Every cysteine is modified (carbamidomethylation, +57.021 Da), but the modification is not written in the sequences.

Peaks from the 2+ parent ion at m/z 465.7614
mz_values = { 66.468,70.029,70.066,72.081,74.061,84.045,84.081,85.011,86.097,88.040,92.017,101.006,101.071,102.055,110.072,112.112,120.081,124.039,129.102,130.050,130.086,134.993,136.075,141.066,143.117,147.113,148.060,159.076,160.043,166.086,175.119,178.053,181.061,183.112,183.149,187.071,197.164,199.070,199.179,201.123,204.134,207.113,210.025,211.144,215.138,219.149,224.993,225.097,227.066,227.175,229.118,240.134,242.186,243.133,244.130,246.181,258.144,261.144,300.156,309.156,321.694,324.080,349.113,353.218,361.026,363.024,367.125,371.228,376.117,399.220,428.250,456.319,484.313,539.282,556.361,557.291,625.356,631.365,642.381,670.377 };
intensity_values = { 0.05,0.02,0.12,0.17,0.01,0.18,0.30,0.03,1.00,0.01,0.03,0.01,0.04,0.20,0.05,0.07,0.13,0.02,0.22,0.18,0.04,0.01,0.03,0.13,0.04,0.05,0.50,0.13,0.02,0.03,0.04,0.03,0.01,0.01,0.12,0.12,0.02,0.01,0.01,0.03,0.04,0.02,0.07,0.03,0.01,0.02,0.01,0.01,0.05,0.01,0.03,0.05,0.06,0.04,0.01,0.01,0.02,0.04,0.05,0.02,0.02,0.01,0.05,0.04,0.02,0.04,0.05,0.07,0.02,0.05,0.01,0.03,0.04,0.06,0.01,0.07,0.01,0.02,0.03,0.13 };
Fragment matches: 148.060: y1 +E | 261.144: y2 +L | 631.365: y5 +KEL | 187.071: b2 +GE | 300.156: b3 +L | 428.250: b4 +K | 557.291: b5 +E | 670.377: b6 +L | 130.050: y1-H2O | 243.133: y2-H2O | 539.282: b5-H2O | 159.076: a2 | 642.381: a6 | 199.179: int. LL-CO | 227.175: int. LL | 240.134: int. KE-H2O | 242.186: int. LK | 258.144: int. KE | 353.218: int. ELK-H2O | 371.228: int. ELK | 484.313: int. LKEL | 84.045: imm. E-H2O | 84.081: imm. K-NH3 | 86.097: imm. L/I | 102.055: imm. E
Candidates: {"GELKELLE": 0.99}
Molecular formula: C41H71N9O15
Share of listed intensity explained: 60%
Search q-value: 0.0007
Neutral mass: 929.508 Da
Peptide ends: one end was not made by the enzyme

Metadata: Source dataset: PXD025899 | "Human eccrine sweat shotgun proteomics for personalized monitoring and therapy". The sample comes from Homo sapiens. Eccrine sweat from healthy adult volunteers, collected by a standardized pilocarpine iontophoresis method, was profiled by shotgun proteomics to build a deep reference sweat proteome. Individual samples were run in three series, each with a pooled sample analysed in narrow m/z ranges to build a library for match-between-runs. Inter-individual variability was related to sweat secretion parameters. Experimental condition: material: eccrine sweat; clinical group: healthy. Proteins were digested with trypsin. Measurements were performed with Q Exactive Plus as the instrument. Multiply charged fragments may be listed at their singly charged m/z, since the data were charge-deconvoluted.